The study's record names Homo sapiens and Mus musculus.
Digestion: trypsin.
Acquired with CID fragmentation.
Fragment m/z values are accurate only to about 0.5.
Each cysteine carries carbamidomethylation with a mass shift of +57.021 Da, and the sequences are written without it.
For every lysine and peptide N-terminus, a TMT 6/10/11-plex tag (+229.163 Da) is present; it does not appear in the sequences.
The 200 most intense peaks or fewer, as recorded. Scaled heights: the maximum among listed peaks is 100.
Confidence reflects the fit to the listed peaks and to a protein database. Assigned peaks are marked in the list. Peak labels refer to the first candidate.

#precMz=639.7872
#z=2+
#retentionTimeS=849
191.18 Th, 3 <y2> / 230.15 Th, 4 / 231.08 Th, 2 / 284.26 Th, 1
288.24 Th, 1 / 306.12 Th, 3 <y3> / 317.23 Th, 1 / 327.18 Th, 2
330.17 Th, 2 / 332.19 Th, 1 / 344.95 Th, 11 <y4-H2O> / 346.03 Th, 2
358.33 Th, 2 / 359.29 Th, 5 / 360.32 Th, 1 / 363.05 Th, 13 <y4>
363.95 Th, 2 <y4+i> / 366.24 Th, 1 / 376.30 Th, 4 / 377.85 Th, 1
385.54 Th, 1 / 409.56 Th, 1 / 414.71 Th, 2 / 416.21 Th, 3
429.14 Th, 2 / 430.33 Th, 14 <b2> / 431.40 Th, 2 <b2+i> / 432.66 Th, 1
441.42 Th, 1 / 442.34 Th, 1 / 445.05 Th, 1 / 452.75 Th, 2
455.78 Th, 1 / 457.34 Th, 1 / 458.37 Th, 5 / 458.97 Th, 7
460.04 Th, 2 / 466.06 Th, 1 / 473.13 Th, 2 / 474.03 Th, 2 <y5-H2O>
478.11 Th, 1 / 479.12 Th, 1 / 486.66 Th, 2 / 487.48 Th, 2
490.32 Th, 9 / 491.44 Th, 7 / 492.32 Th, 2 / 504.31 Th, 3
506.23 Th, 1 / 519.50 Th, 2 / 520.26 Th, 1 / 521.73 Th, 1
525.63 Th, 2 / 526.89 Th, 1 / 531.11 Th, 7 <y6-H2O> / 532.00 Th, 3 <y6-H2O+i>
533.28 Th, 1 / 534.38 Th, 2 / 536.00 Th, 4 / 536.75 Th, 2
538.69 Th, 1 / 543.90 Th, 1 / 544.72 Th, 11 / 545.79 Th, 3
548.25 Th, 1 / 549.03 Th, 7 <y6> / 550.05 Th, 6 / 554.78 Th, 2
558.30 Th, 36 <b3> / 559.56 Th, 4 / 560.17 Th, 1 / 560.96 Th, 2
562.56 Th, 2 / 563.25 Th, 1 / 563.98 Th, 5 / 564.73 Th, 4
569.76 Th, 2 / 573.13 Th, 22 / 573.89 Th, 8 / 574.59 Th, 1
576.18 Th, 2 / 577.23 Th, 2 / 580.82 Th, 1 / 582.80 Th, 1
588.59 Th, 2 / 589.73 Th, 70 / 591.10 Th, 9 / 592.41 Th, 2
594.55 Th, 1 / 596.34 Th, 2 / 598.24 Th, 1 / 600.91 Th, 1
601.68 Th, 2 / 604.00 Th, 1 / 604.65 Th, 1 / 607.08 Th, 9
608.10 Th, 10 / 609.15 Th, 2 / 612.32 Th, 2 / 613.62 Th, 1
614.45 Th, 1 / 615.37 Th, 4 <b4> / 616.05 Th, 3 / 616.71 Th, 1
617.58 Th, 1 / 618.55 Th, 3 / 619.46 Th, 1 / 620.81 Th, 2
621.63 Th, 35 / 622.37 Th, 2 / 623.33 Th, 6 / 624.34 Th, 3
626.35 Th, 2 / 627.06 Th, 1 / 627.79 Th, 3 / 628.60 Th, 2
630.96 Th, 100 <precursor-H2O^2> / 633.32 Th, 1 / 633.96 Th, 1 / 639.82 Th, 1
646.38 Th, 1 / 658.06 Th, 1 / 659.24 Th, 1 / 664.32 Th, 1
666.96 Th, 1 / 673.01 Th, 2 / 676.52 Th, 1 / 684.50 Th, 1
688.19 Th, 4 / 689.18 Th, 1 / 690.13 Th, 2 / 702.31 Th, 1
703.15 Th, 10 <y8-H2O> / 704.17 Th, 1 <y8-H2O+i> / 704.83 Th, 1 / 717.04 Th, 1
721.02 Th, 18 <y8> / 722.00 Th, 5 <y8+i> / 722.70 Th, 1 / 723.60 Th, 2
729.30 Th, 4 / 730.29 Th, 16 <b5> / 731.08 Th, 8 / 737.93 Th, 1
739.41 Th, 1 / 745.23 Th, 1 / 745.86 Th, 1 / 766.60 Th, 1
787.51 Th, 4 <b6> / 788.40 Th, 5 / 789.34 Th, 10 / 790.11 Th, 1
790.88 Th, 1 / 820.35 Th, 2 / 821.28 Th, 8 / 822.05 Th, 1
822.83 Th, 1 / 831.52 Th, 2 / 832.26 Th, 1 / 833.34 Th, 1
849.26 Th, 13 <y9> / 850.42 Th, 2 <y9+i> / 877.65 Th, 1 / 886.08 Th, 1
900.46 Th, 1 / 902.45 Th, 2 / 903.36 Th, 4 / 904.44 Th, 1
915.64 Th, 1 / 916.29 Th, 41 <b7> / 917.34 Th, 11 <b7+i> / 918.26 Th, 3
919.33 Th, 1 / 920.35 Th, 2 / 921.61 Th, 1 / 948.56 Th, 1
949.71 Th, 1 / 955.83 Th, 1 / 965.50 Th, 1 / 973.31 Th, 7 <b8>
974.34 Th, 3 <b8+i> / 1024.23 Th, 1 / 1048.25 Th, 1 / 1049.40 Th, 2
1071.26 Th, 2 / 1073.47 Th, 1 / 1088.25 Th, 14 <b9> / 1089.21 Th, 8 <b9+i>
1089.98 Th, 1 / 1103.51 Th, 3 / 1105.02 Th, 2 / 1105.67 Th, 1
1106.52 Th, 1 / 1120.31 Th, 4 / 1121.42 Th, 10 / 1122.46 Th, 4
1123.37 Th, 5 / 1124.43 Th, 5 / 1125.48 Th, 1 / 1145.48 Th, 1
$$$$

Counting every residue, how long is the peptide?
Residues: 11.

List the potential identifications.
- SIQGDGEGDGD, secure

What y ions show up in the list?
y2, y3, y4, y6, y8 and y9.